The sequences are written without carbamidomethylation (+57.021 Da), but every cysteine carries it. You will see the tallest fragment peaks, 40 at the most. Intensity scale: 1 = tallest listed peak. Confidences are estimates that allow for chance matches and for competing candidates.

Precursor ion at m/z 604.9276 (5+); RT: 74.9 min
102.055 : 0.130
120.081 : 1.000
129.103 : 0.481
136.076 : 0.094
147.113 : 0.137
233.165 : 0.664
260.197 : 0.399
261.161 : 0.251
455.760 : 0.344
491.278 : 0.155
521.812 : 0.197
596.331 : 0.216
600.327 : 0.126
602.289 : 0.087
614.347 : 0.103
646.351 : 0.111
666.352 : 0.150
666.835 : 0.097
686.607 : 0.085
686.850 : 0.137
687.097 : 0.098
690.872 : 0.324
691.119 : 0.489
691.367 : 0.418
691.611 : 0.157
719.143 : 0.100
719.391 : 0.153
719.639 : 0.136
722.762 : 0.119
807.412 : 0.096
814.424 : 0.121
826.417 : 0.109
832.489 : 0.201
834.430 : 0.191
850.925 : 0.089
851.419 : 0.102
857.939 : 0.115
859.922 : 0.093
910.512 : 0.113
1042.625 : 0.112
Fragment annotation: 147.113 -> y1 +K; 260.197 -> y2 +I; 1042.625 -> y9; 521.812 -> y9(2+); 261.161 -> b2 +FL; 129.103 -> y1-H2O; 614.347 -> y5-H2O; 233.165 -> a2; 102.055 -> imm. E; 120.081 -> imm. F; 136.076 -> imm. Y
Peptide: FLVDKDGNVVDRYAPTTSPLSIEKDIK
Chance of being right: 60%
Measured neutral mass: 3019.602 Da

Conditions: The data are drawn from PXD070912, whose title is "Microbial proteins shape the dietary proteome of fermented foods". Metaproteomic survey of 17 fermented foods, each analysed in triplicate, to measure how much microbial protein contributes to the food proteome. This subset holds three tempeh runs. Conditions of this sample: material: tempeh; extract: SDS lysate, S-Trap tryptic peptides. Proteolysis was carried out with trypsin. The fragmentation method was HCD, and the measurements were made on Orbitrap Exploris 480.